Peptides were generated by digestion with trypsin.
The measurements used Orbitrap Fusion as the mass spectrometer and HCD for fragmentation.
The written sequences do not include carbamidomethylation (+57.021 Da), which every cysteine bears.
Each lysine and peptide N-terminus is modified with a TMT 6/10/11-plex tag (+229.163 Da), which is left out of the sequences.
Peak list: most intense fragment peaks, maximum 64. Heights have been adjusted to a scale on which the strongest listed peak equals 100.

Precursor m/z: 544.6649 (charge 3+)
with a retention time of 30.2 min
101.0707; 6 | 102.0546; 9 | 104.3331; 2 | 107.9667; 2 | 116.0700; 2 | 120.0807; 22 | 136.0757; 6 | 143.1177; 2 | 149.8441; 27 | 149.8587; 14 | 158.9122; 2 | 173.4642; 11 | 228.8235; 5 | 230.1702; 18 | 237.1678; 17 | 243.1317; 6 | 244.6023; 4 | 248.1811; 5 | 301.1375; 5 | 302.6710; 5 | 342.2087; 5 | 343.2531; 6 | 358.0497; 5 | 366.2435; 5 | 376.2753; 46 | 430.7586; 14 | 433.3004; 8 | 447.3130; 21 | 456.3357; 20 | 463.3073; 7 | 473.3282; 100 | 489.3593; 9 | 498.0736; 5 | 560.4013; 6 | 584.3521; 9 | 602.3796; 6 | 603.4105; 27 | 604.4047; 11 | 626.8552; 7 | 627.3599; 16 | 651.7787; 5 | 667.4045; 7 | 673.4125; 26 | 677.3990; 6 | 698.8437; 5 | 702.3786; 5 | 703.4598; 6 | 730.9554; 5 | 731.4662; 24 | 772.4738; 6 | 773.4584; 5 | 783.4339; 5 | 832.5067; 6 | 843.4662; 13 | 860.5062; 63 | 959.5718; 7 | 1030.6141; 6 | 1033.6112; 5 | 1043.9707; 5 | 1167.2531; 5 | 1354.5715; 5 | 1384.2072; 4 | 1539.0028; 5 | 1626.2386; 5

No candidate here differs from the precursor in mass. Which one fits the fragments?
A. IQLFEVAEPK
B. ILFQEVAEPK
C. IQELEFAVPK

(B)

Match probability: 0.99
Peak labels:
376.28  y(1) +K
473.33  y(2) +P
237.17  y(2)++
602.38  y(3) +E
673.41  y(4) +A
772.47  y(5) +V
343.25  b(1) +I
456.34  b(2) +L
603.41  b(3) +F
731.47  b(4) +Q
860.51  b(5) +E
959.57  b(6) +V
1030.61  b(7) +A
584.35  y(3)-H2O
843.47  b(5)-NH3
832.51  a(5)
101.07  imm(Q)
102.05  imm(E)
120.08  imm(F)
230.17  tag ion